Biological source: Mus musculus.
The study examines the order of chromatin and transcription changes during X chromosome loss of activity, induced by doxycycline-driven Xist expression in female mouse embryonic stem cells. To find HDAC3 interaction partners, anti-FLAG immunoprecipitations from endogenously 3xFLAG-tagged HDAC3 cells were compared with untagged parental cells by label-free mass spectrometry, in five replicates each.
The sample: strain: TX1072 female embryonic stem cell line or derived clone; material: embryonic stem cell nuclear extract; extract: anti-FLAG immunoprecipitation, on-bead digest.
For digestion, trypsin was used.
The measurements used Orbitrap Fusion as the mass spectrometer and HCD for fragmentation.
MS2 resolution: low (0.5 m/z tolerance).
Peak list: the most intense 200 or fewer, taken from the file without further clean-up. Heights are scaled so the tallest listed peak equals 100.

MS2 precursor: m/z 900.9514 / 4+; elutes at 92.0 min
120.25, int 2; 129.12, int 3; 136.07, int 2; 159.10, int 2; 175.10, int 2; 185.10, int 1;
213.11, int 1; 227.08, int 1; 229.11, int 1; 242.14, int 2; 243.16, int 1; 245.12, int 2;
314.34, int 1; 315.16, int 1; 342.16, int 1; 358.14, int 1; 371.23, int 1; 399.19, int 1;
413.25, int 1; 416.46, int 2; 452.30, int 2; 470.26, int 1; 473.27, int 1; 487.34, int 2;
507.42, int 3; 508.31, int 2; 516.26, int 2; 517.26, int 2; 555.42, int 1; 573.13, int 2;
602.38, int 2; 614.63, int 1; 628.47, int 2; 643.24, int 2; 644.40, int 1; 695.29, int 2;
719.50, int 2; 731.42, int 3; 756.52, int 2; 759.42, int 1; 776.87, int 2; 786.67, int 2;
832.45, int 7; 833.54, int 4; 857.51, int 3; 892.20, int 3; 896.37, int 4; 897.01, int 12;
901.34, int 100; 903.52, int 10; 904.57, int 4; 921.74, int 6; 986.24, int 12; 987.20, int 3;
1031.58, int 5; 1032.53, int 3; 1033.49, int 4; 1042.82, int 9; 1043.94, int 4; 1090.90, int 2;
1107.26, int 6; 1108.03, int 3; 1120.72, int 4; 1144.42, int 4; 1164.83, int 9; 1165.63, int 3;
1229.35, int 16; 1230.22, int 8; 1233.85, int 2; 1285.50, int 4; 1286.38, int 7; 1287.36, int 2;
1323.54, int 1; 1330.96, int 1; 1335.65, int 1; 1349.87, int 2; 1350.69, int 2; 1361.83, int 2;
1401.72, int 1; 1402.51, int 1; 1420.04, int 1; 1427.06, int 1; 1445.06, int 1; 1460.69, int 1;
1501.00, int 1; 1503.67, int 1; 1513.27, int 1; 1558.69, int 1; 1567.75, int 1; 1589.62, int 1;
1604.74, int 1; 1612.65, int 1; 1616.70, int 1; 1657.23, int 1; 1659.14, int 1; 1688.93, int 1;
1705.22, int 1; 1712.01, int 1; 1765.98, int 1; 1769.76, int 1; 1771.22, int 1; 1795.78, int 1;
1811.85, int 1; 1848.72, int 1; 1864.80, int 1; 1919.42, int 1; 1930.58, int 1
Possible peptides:
* RALEQQVEEMRTQLEELEDELQATEDAKLR - secure
Mods: none | Elemental formula: C149H250N44O57S | Precursor mass error: +0.8 ppm | Share of listed intensity explained: 35% | Bonds covered: 16 of 29 | Source protein: Myosin-10 (Myh10, Q61879) | Protein's organism: Mus musculus | Order taken from the database: R1-E4, Q5-V7, E8-E15, K28-L29
Peak labels: b20++ 1229.35, b16++ 986.24, y8 903.52, b17++ 1042.82, b19++ 1164.83, y7 832.45, b15++ 921.74, b18++ 1107.26, y9 1031.58, y8 M+1 904.57, b21++ 1285.50, y7 M+1 833.54, y6 731.42, y9 M+1 1032.53, a1 129.12, y4 487.34, y10++ 573.13, y1 175.10, y5 602.38, b22++ 1349.87, b19+++ 776.87, y9++ 516.26, y3 416.46, y13++ 759.42, y3-NH3 399.19, b4 470.26, b7++ 413.25